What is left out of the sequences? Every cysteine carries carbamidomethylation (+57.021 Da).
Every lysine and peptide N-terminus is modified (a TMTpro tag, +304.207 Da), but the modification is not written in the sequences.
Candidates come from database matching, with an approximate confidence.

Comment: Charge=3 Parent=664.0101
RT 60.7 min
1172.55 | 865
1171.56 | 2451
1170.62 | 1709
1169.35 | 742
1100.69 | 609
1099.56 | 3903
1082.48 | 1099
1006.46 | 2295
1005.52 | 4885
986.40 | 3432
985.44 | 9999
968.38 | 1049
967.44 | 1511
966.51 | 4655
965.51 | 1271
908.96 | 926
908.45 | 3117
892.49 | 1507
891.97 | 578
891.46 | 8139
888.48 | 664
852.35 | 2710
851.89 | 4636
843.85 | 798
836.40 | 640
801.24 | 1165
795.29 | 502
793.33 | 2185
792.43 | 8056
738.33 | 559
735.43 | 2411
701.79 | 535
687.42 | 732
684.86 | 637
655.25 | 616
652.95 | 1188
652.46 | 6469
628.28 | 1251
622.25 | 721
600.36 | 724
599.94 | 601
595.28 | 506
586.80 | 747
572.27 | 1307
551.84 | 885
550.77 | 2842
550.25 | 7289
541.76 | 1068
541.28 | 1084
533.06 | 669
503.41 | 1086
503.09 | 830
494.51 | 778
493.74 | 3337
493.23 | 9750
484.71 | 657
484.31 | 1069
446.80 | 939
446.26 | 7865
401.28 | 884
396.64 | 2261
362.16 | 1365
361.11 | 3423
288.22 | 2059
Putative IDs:
1. DSDLGVNPSNDGNIIR | very strong, 99%
Mods: only the fixed ones; Molecular formula: C76[13C]7H137N23[15N]2O31; Taxon: Streptomyces formicae; Residues the ladder does not order: D1-D3
Fragment matches:
288.22,y2
401.28,y3
572.27,y5
687.42,y6
888.48,y8
985.44,y9
493.23,y9++
1099.56,y10
550.25,y10++
599.94,y11++
628.28,y12++
684.86,y13++
622.25,b3
735.43,b4
792.43,b5
891.46,b6
446.26,b6++
1005.52,b7
503.41,b7++
595.28,b9++
652.46,b10++
738.33,b12++
795.29,b13++
851.89,b14++
908.45,b15++
484.31,y9-H2O++
541.28,y10-H2O++
1171.56,b9-H2O
793.33,b5 isotope
986.40,y9 isotope
1006.46,b7 isotope
1100.69,y10 isotope
1172.55,b9-H2O isotope

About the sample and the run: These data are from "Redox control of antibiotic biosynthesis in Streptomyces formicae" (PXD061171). The biological material was derived from Streptomyces formicae. Experimental condition: material: whole-cell biomass; medium: SFM agar; time: 5 days growth. Digestion: trypsin. Which instrument and fragmentation? Orbitrap Eclipse and CID. Fragment tolerance: 0.5 m/z.